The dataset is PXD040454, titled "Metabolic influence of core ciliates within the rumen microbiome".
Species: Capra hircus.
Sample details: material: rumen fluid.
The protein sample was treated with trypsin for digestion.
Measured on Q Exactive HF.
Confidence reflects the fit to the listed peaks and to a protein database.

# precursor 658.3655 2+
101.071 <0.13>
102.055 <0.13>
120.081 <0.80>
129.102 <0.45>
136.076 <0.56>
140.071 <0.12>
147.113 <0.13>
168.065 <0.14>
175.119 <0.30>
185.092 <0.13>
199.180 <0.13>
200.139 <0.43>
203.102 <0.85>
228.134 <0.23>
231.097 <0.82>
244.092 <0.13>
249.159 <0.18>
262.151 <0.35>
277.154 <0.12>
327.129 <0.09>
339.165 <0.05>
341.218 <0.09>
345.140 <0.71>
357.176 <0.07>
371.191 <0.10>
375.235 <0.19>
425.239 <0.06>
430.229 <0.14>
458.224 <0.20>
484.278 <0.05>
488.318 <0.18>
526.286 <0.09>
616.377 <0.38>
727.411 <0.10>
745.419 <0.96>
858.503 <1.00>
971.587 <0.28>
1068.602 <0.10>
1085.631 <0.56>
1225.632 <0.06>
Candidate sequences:
1. TENLLEQLISR - high
Modifications: none | Elemental formula: C56H98N16O20 | Mass error: +1.6 ppm | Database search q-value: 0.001 | Measured neutral mass: 1314.716 Da | Termini: one end was not made by the enzyme | Order not shown by the fragments: T1-E2
What each peak is:
101.071 → immonium Q
102.055 → immonium E
175.119 → y_1
200.139 → int NL-CO
203.102 → a_2
228.134 → int NL
231.097 → b_2
244.092 → int EN
262.151 → y_2
327.129 → b_3-H2O
339.165 → int ENL-H2O
341.218 → int NLL
345.140 → b_3
357.176 → int ENL
371.191 → int LEQ
375.235 → y_3
430.229 → a_4
458.224 → b_4
484.278 → int LLEQ
488.318 → y_4
616.377 → y_5
727.411 → y_6-H2O
745.419 → y_6
858.503 → y_7
971.587 → y_8
1068.602 → y_9-NH3
1085.631 → y_9